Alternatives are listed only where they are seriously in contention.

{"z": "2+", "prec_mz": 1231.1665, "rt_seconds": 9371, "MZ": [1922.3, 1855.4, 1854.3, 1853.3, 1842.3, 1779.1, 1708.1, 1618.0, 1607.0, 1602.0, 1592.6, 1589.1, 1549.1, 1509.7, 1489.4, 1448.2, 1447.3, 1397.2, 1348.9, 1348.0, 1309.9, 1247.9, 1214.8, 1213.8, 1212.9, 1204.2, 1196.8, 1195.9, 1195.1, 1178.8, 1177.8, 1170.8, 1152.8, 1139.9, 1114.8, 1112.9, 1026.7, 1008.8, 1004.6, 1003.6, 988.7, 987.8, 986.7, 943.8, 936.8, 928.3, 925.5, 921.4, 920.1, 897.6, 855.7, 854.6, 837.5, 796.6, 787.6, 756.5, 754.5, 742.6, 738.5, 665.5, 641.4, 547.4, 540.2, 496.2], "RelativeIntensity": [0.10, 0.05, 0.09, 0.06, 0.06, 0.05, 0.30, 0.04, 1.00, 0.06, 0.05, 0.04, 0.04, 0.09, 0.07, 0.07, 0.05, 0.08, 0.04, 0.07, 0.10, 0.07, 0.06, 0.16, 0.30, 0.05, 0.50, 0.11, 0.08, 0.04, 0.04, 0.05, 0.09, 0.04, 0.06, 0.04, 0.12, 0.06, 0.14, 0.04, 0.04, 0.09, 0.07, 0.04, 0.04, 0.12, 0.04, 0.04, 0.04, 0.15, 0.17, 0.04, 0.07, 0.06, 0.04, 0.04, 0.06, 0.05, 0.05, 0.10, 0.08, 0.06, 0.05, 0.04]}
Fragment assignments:
  796.6 y7
  897.6 y8
  1026.7 y9
  1139.9 y10
  1196.8 y11
  1309.9 y12
  1607.0 y15
  1708.1 y16
  854.6 y16^2+
  1922.3 y18
  754.5 b7
  855.7 b8
  1152.8 b11
  1854.3 b17
  1178.8 y11-H2O
  1589.1 y15-H2O
  1247.9 b12-H2O
  1855.4 b17 isotope
Putative IDs:
1. DVVLLDVTPLSLGIETM[+57.0215]GGVFTK, probability 35%
2. DVVLLDVTPLSLGIETMGGVFTK[+57.0215], probability 15%
3. none of these, probability 50%
The fragments leave the site open.
Measured neutral mass: 2460.318 Da

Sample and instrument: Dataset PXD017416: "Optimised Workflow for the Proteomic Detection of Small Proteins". This one is from Bacillus subtilis subsp. subtilis str. 168. Sample details: strain: 168 trp+; material: cells; extract: trypsin digest; method: LTQ Orbitrap Elite, CID. The proteins were cleaved with trypsin. Spectra were acquired by CID fragmentation. Fragment m/z values are accurate only to about 0.5.